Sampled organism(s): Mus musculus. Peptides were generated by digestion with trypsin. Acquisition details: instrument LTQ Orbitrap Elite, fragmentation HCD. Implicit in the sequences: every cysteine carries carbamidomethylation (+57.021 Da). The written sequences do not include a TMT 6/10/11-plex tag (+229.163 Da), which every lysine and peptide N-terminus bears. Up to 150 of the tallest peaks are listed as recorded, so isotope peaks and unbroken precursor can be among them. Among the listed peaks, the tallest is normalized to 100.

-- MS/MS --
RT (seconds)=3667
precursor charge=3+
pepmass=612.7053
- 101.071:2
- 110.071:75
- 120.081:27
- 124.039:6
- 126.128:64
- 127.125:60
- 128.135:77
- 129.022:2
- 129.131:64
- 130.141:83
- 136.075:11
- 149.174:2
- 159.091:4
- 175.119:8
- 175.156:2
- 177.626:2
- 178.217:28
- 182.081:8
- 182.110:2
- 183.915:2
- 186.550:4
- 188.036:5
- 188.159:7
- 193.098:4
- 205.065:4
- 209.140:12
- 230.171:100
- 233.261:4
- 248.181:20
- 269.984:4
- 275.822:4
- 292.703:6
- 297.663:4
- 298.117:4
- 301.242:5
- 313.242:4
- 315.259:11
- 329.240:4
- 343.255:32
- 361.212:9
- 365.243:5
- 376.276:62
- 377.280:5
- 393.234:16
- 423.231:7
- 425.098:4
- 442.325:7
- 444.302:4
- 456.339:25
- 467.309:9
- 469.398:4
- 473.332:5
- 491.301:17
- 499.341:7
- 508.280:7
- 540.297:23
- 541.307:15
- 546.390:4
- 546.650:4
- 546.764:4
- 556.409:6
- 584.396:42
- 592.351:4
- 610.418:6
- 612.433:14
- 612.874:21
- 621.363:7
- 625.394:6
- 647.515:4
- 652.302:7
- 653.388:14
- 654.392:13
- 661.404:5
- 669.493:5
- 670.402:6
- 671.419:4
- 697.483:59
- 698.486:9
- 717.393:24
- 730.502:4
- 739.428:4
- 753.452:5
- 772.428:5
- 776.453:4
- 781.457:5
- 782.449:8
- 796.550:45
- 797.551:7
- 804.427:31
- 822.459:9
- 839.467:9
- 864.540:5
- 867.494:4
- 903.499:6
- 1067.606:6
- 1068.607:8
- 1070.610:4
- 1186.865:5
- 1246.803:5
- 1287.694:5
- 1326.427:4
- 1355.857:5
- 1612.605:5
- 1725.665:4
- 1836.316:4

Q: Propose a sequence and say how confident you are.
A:
1. ILQLVHVSPEDK | 0.99

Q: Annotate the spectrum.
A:
ion	m/z
immonium Q	101.071
immonium H	110.071
reporter	126.128
reporter	127.125
reporter	128.135
reporter	129.131
reporter	130.141
intact tag	230.171
a1	315.259
b1	343.255
y1	376.276
y1 13C	377.280
b2	456.339
b6 2+	467.309
y2	491.301
a3	556.409
b3	584.396
b4	697.483
b4 13C	698.486
y4	717.393
b5	796.550
b5 13C	797.551
y5	804.427
y6	903.499